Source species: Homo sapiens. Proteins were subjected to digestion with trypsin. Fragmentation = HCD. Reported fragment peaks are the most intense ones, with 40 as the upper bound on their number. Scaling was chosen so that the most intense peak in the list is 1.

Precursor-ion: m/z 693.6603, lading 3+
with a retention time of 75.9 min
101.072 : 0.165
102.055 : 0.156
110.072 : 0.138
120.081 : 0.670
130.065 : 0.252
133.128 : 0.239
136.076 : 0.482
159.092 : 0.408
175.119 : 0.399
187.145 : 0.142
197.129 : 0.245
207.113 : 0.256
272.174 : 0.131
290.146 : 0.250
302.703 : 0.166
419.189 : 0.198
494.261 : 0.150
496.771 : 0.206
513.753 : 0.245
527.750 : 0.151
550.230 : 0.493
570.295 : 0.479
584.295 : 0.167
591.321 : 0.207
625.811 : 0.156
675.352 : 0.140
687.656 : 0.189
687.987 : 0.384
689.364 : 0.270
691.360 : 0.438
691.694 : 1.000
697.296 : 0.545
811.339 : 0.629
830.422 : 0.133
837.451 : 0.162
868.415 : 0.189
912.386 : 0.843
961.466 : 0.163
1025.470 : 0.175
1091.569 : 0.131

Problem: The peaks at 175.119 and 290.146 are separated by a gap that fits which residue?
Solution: The step is 115.027; aspartate (D) has residue mass 115.027 and matches it.

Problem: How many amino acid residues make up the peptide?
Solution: The peptide is 16 residues long.

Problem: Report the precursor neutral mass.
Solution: Result 2077.959 Da; calc: (m/z − 1.00728) × 3.

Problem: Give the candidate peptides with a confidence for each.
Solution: (pyro)-QIDDRKEWLTNFMEDR (secure, 99%)

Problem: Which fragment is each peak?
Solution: 101.072: Imm-Q; 102.055: Imm-E; 120.081: Imm-F; 159.092: Imm-W; 175.119: y1; 197.129: a2; 207.113: b2-H2O; 290.146: y2; 419.189: y3; 527.750: b8++; 550.230: y4; 584.295: b9++; 625.811: b10-H2O++; 687.656: p-H2O+++; 687.987: p-NH3+++; 697.296: y5; 811.339: y6; 868.415: b7; 912.386: y7; 1025.470: y8

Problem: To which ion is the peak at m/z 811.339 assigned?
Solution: m/z 811.339: y6, the last 6 residues (NFMEDR), charge 1+.

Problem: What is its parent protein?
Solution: DNA topoisomerase 2-alpha (TOP2A, P11388), residues 657 to 672.